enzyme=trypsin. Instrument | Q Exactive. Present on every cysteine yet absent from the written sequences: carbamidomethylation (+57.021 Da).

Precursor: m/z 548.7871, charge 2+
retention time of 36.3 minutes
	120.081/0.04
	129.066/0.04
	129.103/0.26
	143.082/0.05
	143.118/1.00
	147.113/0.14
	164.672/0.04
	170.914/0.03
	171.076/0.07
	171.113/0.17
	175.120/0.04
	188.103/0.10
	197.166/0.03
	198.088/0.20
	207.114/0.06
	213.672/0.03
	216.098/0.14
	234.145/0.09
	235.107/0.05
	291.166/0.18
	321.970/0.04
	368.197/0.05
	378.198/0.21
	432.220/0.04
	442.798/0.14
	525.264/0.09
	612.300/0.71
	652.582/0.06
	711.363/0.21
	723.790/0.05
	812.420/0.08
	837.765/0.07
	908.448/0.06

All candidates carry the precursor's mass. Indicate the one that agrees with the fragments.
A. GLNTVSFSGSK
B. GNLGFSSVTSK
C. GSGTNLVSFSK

A, GLNTVSFSGSK. How many b and y ions does each candidate match? 9 for A, 4 for B and 2 for C.

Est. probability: 99%
Peak annotations: 143.118: a_2 | 612.300: y_6 | 129.103: y_1-H2O | 711.363: y_7 | 378.198: y_4 | 198.088: int. NT-H2O | 291.166: y_3 | 171.113: b_2 | 216.098: int. NT | 147.113: y_1 | 188.103: int. NT-CO | 234.145: y_2 | 525.264: y_5 | 812.420: y_8 | 908.448: y_9-H2O | 207.114: int. SF-CO | 368.197: b_4-H2O | 235.107: int. SF | 120.081: immonium F